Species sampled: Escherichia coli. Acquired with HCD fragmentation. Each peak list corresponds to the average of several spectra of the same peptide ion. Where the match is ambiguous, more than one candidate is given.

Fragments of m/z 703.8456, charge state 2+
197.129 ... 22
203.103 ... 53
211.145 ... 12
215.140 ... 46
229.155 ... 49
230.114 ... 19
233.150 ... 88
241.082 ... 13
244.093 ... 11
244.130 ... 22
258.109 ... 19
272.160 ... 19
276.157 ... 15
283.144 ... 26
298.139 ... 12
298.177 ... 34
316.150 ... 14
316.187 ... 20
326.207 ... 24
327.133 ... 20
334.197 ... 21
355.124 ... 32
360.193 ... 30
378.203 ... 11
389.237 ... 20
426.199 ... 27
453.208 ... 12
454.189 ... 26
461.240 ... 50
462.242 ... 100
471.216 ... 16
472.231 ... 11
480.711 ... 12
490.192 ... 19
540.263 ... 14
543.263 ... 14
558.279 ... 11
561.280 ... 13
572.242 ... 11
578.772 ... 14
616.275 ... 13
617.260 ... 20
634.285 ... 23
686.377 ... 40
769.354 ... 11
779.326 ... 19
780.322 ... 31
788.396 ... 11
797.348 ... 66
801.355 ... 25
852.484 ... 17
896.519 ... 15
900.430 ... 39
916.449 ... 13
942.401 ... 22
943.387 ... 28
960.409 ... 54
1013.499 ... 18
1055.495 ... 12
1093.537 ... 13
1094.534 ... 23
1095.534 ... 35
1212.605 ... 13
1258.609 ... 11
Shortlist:
- QENVYYYITTL [99%]
Molecular formula: C66H95N13O21; Theoretical neutral mass: 1405.6765 Da; Matched intensity: 42%; Bonds covered: 7 of 10; Protein: Pyruvate dehydrogenase E1 component (aceE, P0AFG8); Protein positions: 683-693; Organism: Escherichia coli
Explained peaks: [(233.150, "y2"), (334.197, "y3"), (258.109, "b2"), (471.216, "b4"), (634.285, "b5"), (797.348, "b6"), (960.409, "b7"), (215.140, "y2-H2O"), (316.187, "y3-H2O"), (241.082, "b2-NH3"), (355.124, "b3-NH3"), (453.208, "b4-H2O"), (454.189, "b4-NH3"), (616.275, "b5-H2O"), (617.260, "b5-NH3"), (780.322, "b6-NH3"), (942.401, "b7-H2O"), (943.387, "b7-NH3"), (230.114, "a2"), (769.354, "a6"), (360.193, "int(YIT-H2O)"), (378.203, "int(YIT)"), (426.199, "int(VYY)"), (490.192, "int(YYY)")]